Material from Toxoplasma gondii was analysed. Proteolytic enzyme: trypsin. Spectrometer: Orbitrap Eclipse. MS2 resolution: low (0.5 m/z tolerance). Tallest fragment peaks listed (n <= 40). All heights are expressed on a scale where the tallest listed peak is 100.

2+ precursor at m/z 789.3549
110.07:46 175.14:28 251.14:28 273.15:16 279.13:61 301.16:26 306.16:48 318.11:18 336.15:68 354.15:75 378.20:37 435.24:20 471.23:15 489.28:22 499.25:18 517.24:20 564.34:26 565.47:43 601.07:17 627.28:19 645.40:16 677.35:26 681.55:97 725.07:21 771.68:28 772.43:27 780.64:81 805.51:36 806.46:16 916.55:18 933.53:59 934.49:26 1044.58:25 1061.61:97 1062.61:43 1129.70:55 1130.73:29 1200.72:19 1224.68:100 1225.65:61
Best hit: ESHYQQQLEEMR (almost certain)
Modified residues: none | Molecular formula: C65H100N20O24S | Monoisotopic mass: 1576.6940 Da | Precursor mass error: +0.8 ppm | Intensity explained: 73% | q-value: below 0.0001 | Protein: Uncharacterized protein (TGME49_239300, S8GG84) | Protein's organism: Toxoplasma gondii | Observed mass: 1576.695 Da | Stretches of unproven order: none
Interpreted peaks: y1 at 175.14, y2 at 306.16, y3 at 435.24, y4 at 564.34, y5 at 677.35, y6 at 805.51, y7 at 933.53, y8 at 1061.61, y9 at 1224.68, y10^2+ at 681.55, y11^2+ at 725.07, b3 at 354.15, b4 at 517.24, b5 at 645.40, y7-NH3 at 916.55, y8-NH3 at 1044.58, b3-H2O at 336.15, b4-H2O at 499.25, b5-H2O at 627.28, a4 at 489.28, prec-H2O^2+ at 780.64, immonium H at 110.07, y6 isotope at 806.46, y7 isotope at 934.49, y8 isotope at 1062.61, y9 isotope at 1225.65